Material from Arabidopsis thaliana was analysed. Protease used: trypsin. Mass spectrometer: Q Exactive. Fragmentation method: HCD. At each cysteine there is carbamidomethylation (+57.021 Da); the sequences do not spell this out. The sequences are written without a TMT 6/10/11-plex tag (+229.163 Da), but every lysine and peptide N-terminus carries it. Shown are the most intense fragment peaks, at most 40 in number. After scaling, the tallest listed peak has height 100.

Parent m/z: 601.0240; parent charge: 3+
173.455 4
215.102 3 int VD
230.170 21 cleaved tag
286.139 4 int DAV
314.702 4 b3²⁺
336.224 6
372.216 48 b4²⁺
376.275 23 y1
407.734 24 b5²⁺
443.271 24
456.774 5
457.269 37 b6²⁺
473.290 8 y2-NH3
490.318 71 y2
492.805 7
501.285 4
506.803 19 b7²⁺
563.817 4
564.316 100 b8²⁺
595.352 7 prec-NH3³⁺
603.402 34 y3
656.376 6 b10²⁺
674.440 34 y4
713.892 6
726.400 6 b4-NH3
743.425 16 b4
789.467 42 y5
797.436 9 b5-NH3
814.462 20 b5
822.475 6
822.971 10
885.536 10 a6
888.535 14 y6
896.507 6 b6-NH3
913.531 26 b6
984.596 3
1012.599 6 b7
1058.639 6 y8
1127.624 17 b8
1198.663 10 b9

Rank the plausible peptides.
1. RIEDAVVDALNK	99%

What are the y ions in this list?
y1, y2, y3, y4, y5, y6 and y8.

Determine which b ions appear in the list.
b3, b4, b5, b6, b7, b8, b9 and b10.

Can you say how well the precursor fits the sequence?
The theoretical value, m/z 601.0243, yields a relative error of -0.5 ppm.